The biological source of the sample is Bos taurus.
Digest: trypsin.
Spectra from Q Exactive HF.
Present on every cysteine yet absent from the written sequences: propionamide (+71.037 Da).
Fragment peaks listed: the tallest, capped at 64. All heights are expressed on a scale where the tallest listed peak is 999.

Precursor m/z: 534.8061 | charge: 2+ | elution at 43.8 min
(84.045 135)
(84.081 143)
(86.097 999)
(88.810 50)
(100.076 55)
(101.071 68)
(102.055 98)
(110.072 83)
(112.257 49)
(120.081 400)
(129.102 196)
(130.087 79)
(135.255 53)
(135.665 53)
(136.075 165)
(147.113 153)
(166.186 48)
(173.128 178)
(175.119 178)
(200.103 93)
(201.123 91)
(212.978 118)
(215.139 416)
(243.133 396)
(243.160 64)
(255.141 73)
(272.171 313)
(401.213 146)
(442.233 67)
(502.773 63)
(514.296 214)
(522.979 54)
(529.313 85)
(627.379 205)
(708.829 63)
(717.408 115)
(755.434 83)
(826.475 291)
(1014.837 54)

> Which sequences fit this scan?
LEAQLLEPR (prob. 99%)

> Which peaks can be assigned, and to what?
84.05: imm E-18; 86.10: imm L/I; 101.07: imm Q; 102.06: imm E; 175.12: y1; 200.10: int AQ; 215.14: a2; 243.13: b2; 255.14: y2-17; 272.17: y2; 401.21: y3; 442.23: b4; 514.30: y4; 627.38: y5; 755.43: y6; 826.48: y7

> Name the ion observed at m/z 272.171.
The peak at m/z 272.171 belongs to y2, i.e. the last 2 residues (PR), charge 1+.